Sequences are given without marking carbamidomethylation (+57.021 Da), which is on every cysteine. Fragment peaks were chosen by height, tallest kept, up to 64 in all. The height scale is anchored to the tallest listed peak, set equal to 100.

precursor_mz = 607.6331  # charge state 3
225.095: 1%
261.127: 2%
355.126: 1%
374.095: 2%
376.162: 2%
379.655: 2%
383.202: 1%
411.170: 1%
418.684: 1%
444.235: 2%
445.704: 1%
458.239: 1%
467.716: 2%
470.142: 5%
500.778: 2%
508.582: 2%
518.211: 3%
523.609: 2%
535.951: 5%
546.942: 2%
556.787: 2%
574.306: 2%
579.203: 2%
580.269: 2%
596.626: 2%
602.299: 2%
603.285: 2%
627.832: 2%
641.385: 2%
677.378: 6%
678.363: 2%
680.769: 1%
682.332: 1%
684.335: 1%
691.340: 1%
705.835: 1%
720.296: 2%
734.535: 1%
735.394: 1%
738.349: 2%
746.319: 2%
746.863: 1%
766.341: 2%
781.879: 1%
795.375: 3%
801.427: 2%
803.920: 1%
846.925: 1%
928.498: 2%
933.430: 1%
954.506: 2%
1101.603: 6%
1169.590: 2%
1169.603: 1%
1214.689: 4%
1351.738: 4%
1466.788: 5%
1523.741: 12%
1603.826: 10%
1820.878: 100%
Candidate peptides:
1. GCHDHLTLSVSRPEGR, probability 99%
Mods: only the fixed ones
Molecular formula: C74H121N27O25S
Theoretical neutral mass: 1819.8748 Da
Error: +1.5 ppm
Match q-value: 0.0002
From protein: PDZ and LIM domain protein 4 (PDLIM4, P50479)
Position in protein: 71-86
Protein's organism: Homo sapiens
Neutral mass: 1819.877 Da
Order not shown by the fragments: G1-C2, S9-R12, P13-E14, G15-R16
Marked peaks:
225.095: 1% ?
261.127: 2% ?
355.126: 1% ?
374.095: 2% ?
376.162: 2% ?
379.655: 2% ?
383.202: 1% int. RPE
411.170: 1% b7 2+
418.684: 1% ?
444.235: 2% y8 2+
445.704: 1% ?
458.239: 1% y4
467.716: 2% b8 2+
470.142: 5% b4
500.778: 2% y9 2+
508.582: 2% ?
518.211: 3% ?
523.609: 2% ?
535.951: 5% ?
546.942: 2% ?
556.787: 2% ?
574.306: 2% ?
579.203: 2% ?
580.269: 2% ?
596.626: 2% ?
602.299: 2% ?
603.285: 2% ?
627.832: 2% ?
641.385: 2% ?
677.378: 6% ?
678.363: 2% ?
680.769: 1% ?
682.332: 1% b12 2+
684.335: 1% y6-NH3
691.340: 1% ?
705.835: 1% ?
720.296: 2% b6
734.535: 1% ?
735.394: 1% ?
738.349: 2% ?
746.319: 2% ?
746.863: 1% ?
766.341: 2% ?
781.879: 1% ?
795.375: 3% b14 2+
801.427: 2% ?
803.920: 1% ?
846.925: 1% ?
928.498: 2% ?
933.430: 1% ?
954.506: 2% ?
1101.603: 6% y10
1169.590: 2% ?
1169.603: 1% ?
1214.689: 4% y11
1351.738: 4% y12
1466.788: 5% y13
1523.741: 12% ?
1603.826: 10% y14
1820.878: 100% parent

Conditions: Sample origin: Homo sapiens. The peptides result from digestion with trypsin. Mass spectrometer used: timsTOF Pro. Fragment m/z values are singly charged equivalents where a charge could be assigned, and as recorded otherwise.